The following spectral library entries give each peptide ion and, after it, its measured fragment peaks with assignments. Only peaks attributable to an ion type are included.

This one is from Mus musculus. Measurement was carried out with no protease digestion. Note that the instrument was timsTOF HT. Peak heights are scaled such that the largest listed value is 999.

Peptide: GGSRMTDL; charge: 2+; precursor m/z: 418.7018
358.185:136 [b4];461.227:68 [a5]
472.198:42 [b5-NH3];489.226:89 [b5]
562.280:223 [a6];572.258:108 [b6-H2O]
573.248:58 [b6-NH3];590.274:58 [b6]
705.299:999 [b7];722.351:115 [y6]
P(correct): 0.99

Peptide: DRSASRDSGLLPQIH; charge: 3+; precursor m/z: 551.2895
226.118:69 [internal PQ];269.158:85 [y2]
494.278:161 [y4];512.948:210 [y14+++]
513.280:269 [y14+++ isotope];517.232:33 [b5]
523.256:148 [b10++];545.286:87 [parent-H2O+++]
545.618:299 [parent-NH3+++];579.797:678 [b11++]
628.325:52 [b12++];628.825:58 [b12++ isotope]
683.844:28 [b13-NH3++];684.344:41 [b13-NH3++ isotope]
690.868:67 [y13++];692.353:999 [b13++]
748.897:707 [b14++];915.388:50 [b9-NH3]
P(correct): 0.99

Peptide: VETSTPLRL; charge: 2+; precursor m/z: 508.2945
229.115:64 [b2];288.201:52 [y2]
312.155:67 [b3-H2O];449.752:55 [y8-H2O++]
498.341:664 [y4];599.390:260 [y5]
686.417:323 [y6];787.471:999 [y7]
898.498:75 [y8-H2O];916.512:152 [y8]
P(correct): 0.99